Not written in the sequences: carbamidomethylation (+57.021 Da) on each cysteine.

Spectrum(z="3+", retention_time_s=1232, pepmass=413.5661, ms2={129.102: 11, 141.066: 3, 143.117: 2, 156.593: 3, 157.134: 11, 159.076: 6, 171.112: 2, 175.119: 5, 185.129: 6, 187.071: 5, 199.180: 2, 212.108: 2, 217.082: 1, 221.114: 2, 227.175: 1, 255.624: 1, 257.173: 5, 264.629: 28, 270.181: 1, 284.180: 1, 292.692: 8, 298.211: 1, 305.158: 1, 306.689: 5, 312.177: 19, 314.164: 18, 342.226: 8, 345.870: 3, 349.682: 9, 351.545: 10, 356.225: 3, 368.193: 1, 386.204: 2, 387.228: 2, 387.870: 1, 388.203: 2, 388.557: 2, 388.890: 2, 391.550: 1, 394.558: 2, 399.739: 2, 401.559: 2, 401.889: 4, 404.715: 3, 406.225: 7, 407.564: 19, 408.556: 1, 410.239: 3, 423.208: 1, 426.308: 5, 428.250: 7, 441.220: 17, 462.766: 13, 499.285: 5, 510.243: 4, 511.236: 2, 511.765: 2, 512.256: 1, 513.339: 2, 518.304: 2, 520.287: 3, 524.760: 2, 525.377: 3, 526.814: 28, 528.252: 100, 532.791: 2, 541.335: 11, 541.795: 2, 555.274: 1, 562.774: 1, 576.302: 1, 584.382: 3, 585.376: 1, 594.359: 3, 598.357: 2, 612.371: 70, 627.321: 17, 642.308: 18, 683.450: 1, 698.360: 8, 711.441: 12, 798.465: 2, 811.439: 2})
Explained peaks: [(175.12, "y1+ +R"), (312.18, "y2+ +H"), (156.59, "y2++"), (441.22, "y3+ +E"), (221.11, "y3++"), (528.25, "y4+ +S"), (264.63, "y4++"), (627.32, "y5+ +V"), (314.16, "y5++"), (698.36, "y6+ +A"), (349.68, "y6++"), (811.44, "y7+ +L"), (406.23, "y7++"), (462.77, "y8++ +L"), (526.81, "y9++ +K"), (351.55, "y9+++"), (394.56, "y10+++ +E"), (187.07, "b2+ +GE"), (428.25, "b4+ +KL"), (541.34, "b5+ +L"), (612.37, "b6+ +A"), (306.69, "b6++"), (711.44, "b7+ +V"), (356.23, "b7++"), (798.47, "b8+ +S"), (399.74, "b8++"), (532.79, "b10++ +EH"), (423.21, "y3-H2O+"), (212.11, "y3-H2O++"), (510.24, "y4-H2O+"), (255.62, "y4-H2O++"), (305.16, "y5-H2O++"), (518.30, "y9-NH3++"), (410.24, "b4-H2O+"), (594.36, "b6-H2O+"), (159.08, "a2+"), (513.34, "a5+"), (407.56, "prec-H2O+++"), (143.12, "int. AV-CO"), (157.13, "int. LA-CO"), (171.11, "int. AV"), (185.13, "int. LA"), (199.18, "int. LL-CO"), (217.08, "int. SE"), (227.18, "int. LL"), (298.21, "int. LLA"), (426.31, "int. KLLA")]
Leading candidate: GEKLLAVSEHR (firm)
PTMs: none; Intensity explained: 81%; Cleavages seen: 10 of 10; Precursor neutral mass: 1237.676 Da; Residues the ladder does not order: none

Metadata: Sample conditions: run type: standard. Fragmentation mode: HCD. Sample: chemically synthesised peptides.